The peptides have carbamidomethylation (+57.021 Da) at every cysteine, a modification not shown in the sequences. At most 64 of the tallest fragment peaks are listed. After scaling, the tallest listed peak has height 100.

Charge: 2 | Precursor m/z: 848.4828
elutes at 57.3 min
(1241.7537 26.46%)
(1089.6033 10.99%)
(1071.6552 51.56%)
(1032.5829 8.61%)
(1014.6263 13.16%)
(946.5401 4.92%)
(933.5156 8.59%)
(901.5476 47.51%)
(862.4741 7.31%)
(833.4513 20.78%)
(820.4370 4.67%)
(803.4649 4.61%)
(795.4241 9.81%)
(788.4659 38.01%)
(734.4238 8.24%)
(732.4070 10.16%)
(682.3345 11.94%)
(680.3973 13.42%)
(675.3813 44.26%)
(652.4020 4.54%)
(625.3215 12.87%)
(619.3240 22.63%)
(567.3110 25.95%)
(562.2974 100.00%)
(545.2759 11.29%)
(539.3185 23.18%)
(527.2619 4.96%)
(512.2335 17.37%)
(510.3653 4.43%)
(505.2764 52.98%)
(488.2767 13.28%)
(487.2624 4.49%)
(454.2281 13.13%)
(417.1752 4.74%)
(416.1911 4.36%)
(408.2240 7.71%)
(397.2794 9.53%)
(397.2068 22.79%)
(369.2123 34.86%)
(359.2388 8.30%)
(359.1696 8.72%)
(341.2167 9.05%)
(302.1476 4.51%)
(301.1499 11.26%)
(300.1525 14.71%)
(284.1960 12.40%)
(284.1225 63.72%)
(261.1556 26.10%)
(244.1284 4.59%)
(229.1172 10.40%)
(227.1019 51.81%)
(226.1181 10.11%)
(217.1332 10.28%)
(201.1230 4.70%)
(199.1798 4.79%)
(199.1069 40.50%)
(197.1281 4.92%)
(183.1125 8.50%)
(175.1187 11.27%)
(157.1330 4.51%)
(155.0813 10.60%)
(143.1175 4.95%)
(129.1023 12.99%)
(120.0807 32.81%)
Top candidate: LDPEGLGIILLGPFLQ(deam) (high)
Elemental formula: C81H130N16O23; Theoretical neutral mass: 1694.9495 Da; Protein: Ubiquitin carboxyl-terminal hydrolase MINDY-3 (MINDY3, Q9H8M7); Location: 351-366; Protein's organism: Homo sapiens; Neutral mass: 1694.951 Da; Order not shown by the fragments: L1-D2, P3-E4, G12-Q16
Ion assignments: 562.2974 y5 | 675.3813 y6 | 788.4659 y7 | 901.5476 y8 | 1014.6263 y9 | 1071.6552 y10 | 1241.7537 y12 | 229.1172 b2 | 512.2335 b5 | 625.3215 b6 | 682.3345 b7 | 795.4241 b8 | 201.1230 a2 | 284.1225 int. PEG | 284.1960 int. LGI | 341.2167 int. GLGI | 397.2068 int. PEGL | 397.2794 int. LGII | 454.2281 int. PEGLG | 120.0807 imm. F

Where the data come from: The sample analysed here came from Homo sapiens. Which fragmentation method? HCD.